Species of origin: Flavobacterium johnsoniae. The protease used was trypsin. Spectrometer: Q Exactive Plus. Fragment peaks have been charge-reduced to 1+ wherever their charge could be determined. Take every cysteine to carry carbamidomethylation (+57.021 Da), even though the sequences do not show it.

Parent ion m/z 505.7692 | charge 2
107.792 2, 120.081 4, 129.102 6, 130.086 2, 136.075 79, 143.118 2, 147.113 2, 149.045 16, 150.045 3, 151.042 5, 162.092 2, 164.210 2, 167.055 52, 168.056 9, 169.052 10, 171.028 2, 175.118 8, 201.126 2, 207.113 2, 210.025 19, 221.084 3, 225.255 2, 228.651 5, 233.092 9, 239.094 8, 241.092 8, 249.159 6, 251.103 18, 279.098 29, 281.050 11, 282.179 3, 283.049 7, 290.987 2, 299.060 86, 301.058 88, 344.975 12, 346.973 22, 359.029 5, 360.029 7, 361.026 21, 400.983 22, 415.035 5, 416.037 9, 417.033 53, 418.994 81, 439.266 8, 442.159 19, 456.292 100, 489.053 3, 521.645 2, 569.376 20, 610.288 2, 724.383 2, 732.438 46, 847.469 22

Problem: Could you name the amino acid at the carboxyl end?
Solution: That is arginine (R).

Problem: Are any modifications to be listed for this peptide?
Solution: No, none to report.

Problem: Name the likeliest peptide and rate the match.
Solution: YDYIPAIR (99%)

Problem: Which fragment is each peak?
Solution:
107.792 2 ?, 120.081 4 ?, 129.102 6 ?, 130.086 2 ?, 136.075 79 Y immonium, 143.118 2 ?, 147.113 2 ?, 149.045 16 ?, 150.045 3 ?, 151.042 5 ?, 162.092 2 ?, 164.210 2 ?, 167.055 52 ?, 168.056 9 ?, 169.052 10 ?, 171.028 2 ?, 175.118 8 y1, 201.126 2 ?, 207.113 2 ?, 210.025 19 ?, 221.084 3 ?, 225.255 2 ?, 228.651 5 y4^2+, 233.092 9 ?, 239.094 8 ?, 241.092 8 ?, 249.159 6 ?, 251.103 18 a2, 279.098 29 b2, 281.050 11 ?, 282.179 3 int IPA, 283.049 7 ?, 290.987 2 ?, 299.060 86 ?, 301.058 88 ?, 344.975 12 ?, 346.973 22 ?, 359.029 5 ?, 360.029 7 ?, 361.026 21 ?, 400.983 22 ?, 415.035 5 ?, 416.037 9 ?, 417.033 53 ?, 418.994 81 ?, 439.266 8 y4-NH3, 442.159 19 b3, 456.292 100 y4, 489.053 3 ?, 521.645 2 ?, 569.376 20 y5, 610.288 2 ?, 724.383 2 ?, 732.438 46 y6, 847.469 22 y7